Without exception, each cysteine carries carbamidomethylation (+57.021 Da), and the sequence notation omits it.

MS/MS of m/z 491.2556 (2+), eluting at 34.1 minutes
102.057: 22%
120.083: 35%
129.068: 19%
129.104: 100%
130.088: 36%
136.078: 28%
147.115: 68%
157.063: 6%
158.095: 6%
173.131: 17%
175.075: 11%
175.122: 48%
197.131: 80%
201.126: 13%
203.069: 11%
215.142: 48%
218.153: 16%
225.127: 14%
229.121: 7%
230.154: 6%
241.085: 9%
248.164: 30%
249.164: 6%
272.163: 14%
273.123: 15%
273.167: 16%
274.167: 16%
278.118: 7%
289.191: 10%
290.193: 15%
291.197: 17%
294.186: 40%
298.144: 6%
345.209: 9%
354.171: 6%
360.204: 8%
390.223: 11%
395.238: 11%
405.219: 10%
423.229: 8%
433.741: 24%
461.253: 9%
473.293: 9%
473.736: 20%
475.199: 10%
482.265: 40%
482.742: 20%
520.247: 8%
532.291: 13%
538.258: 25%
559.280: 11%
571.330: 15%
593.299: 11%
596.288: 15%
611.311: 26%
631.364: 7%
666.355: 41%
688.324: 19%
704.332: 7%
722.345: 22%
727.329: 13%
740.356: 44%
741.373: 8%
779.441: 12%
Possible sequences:
1. N(deam)SIKDEFK: 99%
Modified residues: deamidation on N1
Formula: C43H68N10O16
Monoisotopic mass: 980.4815 Da
Mass error: +15.4 ppm
Share of listed intensity explained: 40%
Residues the ladder does not order: none
Explained peaks: 102.06 imm E, 120.08 imm F, 129.10 y1-H2O, 130.09 y1-NH3, 147.12 y1, 175.08 a2, 203.07 b2, 294.19 y2, 298.14 b3-H2O, 390.22 y6²⁺, 405.22 y3-H2O, 423.23 y3, 433.74 y7²⁺, 482.74 precursor-NH3²⁺, 520.25 y4-H2O, 538.26 y4, 559.28 b5, 666.36 y5, 688.32 b6, 779.44 y6

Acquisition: Recorded for this sample: material: bacterial cells; medium: meat simulation medium; time: exponential growth phase. Digestion of the proteins employed trypsin. Measured on Q Exactive HF-X (HCD).